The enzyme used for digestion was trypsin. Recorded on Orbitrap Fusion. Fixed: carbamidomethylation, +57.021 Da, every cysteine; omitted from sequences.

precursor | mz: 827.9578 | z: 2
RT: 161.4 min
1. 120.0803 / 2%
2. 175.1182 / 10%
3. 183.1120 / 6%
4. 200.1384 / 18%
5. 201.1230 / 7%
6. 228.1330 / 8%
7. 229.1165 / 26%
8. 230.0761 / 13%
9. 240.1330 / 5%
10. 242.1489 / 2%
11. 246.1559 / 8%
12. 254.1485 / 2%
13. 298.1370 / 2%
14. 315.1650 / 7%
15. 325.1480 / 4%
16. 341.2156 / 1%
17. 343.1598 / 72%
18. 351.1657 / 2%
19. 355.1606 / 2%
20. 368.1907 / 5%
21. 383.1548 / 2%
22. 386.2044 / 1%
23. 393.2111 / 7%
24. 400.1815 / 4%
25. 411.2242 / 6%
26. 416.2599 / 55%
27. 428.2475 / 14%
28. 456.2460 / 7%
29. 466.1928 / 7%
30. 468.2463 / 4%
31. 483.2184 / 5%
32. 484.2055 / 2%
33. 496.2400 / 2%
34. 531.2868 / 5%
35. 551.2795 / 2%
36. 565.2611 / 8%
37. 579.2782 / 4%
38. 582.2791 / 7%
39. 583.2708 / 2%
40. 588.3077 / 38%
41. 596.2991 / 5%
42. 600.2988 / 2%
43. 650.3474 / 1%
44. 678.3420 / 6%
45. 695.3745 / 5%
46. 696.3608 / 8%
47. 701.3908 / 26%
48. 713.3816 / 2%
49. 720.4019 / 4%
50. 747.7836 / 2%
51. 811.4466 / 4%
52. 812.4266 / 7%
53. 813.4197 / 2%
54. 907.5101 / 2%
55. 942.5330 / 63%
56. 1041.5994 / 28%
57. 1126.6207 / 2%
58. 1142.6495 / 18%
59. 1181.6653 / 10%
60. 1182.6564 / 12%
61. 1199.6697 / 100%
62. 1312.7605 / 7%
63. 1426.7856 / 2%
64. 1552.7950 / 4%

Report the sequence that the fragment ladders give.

Precursor m/z 827.9578, charge 2+, neutral mass 1653.901 Da.

Stepping through the y ions from the C-terminus, beginning from water plus a proton (19.018):
y1 175.1182: +156.1004 = R
y2 246.1559: +71.0377 = A
y4 416.2599: +170.1040 = a gap that may be A + V, or G + L/I (this step gives no order)
y5 531.2868: +115.0269 = D
y6 588.3077: +57.0209 = G
y7 701.3908: +113.0831 = L/I
y9 942.5330: +241.1422 = a gap that may be L/I + Q (this step gives no order)
y10 1041.5994: +99.0664 = V
y11 1142.6495: +101.0501 = T
y12 1199.6697: +57.0202 = G
y13 1312.7605: +113.0908 = L/I
y14 1426.7856: +114.0251 = N
MH+ exceeds the last y ion by 228.12, corresponding to a gap that may be D + L/I, or E + V (this step gives no order)

The b series goes from the N-terminus, and its starting value is a proton (1.007):
b2 229.1165: +228.1092 = a gap that may be D + L/I, or E + V, or M + P (this step gives no order)
b3 343.1598: +114.0433 = N
b4 456.2460: +113.0862 = L/I
b 713.3816: +257.1356 = a gap that may be A + W, or E + K, or R + T (this step gives no order)

Together the steps give <gap 228.1092>NLGTV<gap 241.1422>LGD<gap 170.1040>AR, with each open stretch written as its mass. I and L are not distinguished.

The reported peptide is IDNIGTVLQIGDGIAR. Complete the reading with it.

ID accounts for the 228.1092 gap (calc. 228.111).
LQ accounts for the 241.1422 gap (calc. 241.143).
GI accounts for the 170.1040 gap (calc. 170.106).
The whole peptide comes to 1653.905 Da, against 1653.901 measured.

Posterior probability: 0.99
Peak identities: 1199.6697 = y12 | 343.1598 = b3 | 942.5330 = y9 | 416.2599 = y4 | 588.3077 = y6 | 1041.5994 = y10 | 701.3908 = y7 | 229.1165 = b2 | 200.1384 = internal NI-CO | 1142.6495 = y11 | 428.2475 = a4 | 230.0761 = internal DN | 175.1182 = y1 | 1181.6653 = y12-H2O | 228.1330 = internal NI | 246.1559 = y2 | 1312.7605 = y13 | 201.1230 = a2 | 456.2460 = b4 | 812.4266 = y8-NH3 | 315.1650 = a3 | 531.2868 = y5 | 695.3745 = b7-H2O | 596.2991 = b6-H2O | 400.1815 = internal DNIG | 811.4466 = y8-H2O | 325.1480 = b3-H2O | 496.2400 = b5-NH3 | 242.1489 = internal LQ | 713.3816 = b7 | 1426.7856 = y14 | 386.2044 = internal NIGT | 341.2156 = internal VLQ